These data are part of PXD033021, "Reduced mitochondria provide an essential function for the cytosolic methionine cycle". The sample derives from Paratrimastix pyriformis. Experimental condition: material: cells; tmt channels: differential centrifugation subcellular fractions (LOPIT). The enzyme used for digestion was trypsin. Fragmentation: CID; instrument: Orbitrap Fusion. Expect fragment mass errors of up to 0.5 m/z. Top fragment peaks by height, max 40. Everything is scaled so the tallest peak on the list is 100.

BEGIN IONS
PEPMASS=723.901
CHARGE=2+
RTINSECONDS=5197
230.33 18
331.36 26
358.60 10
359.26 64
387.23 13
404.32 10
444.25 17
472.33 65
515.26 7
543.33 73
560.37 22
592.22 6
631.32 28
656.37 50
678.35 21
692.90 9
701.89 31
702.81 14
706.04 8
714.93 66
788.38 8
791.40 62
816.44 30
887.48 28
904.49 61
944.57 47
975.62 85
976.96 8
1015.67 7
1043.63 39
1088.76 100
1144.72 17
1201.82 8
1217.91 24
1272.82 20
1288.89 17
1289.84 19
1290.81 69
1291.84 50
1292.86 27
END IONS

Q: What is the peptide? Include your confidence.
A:
* [TMT6plex]-ELALC[Carbamidomethyl]AGVTGAR (prob. 0.99)

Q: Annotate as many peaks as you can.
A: y4 = 404.32, y6 = 560.37, y7 = 631.32, y8 = 791.40, y9 = 904.49, y10 = 975.62, y11 = 1088.76, b1 = 359.26, b2 = 472.33, b3 = 543.33, b4 = 656.37, b5 = 816.44, b6 = 887.48, b7 = 944.57, b8 = 1043.63, b9 = 1144.72, b10 = 1201.82, b11 = 1272.82, a1 = 331.36, a2 = 444.25, a3 = 515.26, a5 = 788.38, a8 = 1015.67, y4-NH3 or y8-H2O++ = 387.23, parent-H2O++ = 714.93